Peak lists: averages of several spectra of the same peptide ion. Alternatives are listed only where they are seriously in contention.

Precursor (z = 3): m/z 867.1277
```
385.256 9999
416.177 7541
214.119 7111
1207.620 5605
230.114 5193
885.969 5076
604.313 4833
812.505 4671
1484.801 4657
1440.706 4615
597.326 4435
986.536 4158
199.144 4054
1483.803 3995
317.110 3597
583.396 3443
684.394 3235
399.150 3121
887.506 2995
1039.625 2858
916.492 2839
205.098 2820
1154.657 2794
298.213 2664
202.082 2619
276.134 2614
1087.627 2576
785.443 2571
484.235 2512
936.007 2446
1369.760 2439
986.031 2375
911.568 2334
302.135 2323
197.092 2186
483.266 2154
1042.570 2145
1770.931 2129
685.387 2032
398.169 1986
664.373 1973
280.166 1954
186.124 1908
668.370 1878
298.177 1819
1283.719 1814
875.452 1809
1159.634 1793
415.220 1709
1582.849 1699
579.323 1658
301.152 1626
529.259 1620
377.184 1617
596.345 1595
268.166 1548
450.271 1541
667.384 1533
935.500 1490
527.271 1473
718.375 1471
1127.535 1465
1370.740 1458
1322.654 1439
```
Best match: VNSDVLTVSTVNSQDQVTQK(+71.04)PLR
Est. probability: 0.90
Other candidates: none
PTMs: propionamide on K20
Backbone bonds with an ion: 9 of 22
Source protein: DNA-binding protein Fis (fis, P0A6R3)
Protein positions: 6-28
Order taken from the database: V1-N2, V5-L6, V8-V11, Q14-K20, P21-R23
Assignments: 385.26: y3 +PLR, 1283.72: y10, 1370.74: y11 +S, 1484.80: y12 +N, 936.01: y16 2+, 986.54: y17 2+ +T, 214.12: b2 +VN, 301.15: b3 +S, 416.18: b4 +D, 197.09: b2-NH3, 398.17: b4-H2O, 399.15: b4-NH3, 186.12: a2, 302.14: int SDV, 317.11: int NSD, 415.22: int SDVL

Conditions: Sample origin: Escherichia coli. Fragmentation: HCD.